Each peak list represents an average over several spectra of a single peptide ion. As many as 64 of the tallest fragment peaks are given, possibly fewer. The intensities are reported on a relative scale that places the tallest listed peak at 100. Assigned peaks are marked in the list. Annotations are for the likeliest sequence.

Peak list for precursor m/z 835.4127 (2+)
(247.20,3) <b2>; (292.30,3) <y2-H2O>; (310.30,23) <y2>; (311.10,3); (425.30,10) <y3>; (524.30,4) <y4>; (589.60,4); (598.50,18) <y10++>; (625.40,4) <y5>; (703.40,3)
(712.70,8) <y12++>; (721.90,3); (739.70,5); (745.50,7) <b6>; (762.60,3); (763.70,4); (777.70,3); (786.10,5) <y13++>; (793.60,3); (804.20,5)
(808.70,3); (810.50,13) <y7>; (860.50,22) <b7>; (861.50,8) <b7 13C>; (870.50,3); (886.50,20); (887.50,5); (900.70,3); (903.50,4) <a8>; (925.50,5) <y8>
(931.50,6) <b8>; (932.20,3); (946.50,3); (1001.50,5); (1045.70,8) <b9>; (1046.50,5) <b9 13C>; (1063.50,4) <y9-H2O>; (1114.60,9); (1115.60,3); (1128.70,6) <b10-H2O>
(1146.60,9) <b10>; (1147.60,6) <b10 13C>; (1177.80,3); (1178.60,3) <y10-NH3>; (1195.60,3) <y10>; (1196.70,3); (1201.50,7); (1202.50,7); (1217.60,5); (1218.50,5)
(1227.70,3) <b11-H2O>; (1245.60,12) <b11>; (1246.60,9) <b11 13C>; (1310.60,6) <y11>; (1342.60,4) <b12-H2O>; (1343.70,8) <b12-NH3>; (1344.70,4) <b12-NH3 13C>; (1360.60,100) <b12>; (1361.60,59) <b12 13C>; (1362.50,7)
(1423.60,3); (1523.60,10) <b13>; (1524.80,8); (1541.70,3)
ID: VFLDNRDANTVDYK
P(correct): 99%
PTMs: none; Chemical formula: C73H112N20O25; Calculated monoisotopic mass: 1668.8107 Da; Matched intensity: 73%; Protein match: Small ribosomal subunit protein eS7 (rps7, Q10101); Position in protein: 154-167; Organism: Schizosaccharomyces pombe; Order not shown by the fragments: N5-R6

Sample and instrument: The material is from Schizosaccharomyces pombe. Dissociation method: CID. Expect fragment mass errors of up to 0.5 m/z.